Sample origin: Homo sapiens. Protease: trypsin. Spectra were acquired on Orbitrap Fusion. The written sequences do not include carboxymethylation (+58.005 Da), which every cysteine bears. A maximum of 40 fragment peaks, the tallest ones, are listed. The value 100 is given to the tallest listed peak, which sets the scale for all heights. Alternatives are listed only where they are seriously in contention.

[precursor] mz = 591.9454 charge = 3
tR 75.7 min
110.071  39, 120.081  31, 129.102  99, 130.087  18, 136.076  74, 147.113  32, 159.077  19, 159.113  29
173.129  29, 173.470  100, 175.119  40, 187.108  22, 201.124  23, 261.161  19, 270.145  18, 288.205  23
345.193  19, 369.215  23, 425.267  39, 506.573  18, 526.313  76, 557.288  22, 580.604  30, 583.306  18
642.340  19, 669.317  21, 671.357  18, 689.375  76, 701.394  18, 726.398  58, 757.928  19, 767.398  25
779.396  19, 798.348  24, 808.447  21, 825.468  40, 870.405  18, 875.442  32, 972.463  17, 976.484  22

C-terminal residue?
It is arginine (R).

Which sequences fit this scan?
ASVHCLETGEYTHIR (99%)

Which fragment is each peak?
110.071 imm(H), 136.076 imm(Y), 159.077 b2, 175.119 y1, 288.205 y2, 345.193 y5²⁺, 425.267 y3, 526.313 y4, 671.357 y5-H2O, 689.375 y5, 798.348 b7, 875.442 y7, 976.484 y8

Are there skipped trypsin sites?
No site was missed.